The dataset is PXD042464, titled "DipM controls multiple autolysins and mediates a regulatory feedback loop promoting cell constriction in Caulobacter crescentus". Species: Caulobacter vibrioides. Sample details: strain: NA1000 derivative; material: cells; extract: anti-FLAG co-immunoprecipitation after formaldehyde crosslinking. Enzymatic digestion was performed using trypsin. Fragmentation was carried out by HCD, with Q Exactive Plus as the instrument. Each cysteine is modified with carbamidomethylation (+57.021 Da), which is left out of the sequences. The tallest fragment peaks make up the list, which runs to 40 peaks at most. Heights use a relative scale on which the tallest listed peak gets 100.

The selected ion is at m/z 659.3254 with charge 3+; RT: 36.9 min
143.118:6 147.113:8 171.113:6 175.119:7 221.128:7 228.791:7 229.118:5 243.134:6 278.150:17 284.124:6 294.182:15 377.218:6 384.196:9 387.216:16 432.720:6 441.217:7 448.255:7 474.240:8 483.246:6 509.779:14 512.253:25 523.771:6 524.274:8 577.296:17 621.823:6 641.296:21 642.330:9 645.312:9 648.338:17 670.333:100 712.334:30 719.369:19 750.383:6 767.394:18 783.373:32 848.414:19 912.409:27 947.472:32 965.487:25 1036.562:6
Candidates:
* VMRPGEPPTVEAAEAM[+15.9949]FK (99%)
Mods: oxidation on M16 | Chemical formula: C86H138N22O27S2 | Intensity explained: 84% | Bonds covered: 13 of 17 | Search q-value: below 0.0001 | Protein's organism: Caulobacter vibrioides
Labelled peaks: 147.113 y1+ | 294.182 y2+ | 441.217 y3+ | 512.253 y4+ | 641.296 y5+ | 712.334 y6+ | 783.373 y7+ | 912.409 y8+ | 387.216 b3+ | 670.333 b6+ | 767.394 b7+ | 384.196 b7++ | 432.720 b8++ | 965.487 b9+ | 483.246 b9++ | 377.218 y3-CH4SO+ | 448.255 y4-CH4SO+ | 577.296 y5-CH4SO+ | 648.338 y6-CH4SO+ | 719.369 y7-CH4SO+ | 848.414 y8-CH4SO+ | 645.312 y12-NH3++ | 947.472 b9-H2O+ | 474.240 b9-H2O++ | 523.771 b10-H2O++ | 229.118 int(VE) | 284.124 int(PGE) | 524.274 int(PPTVE)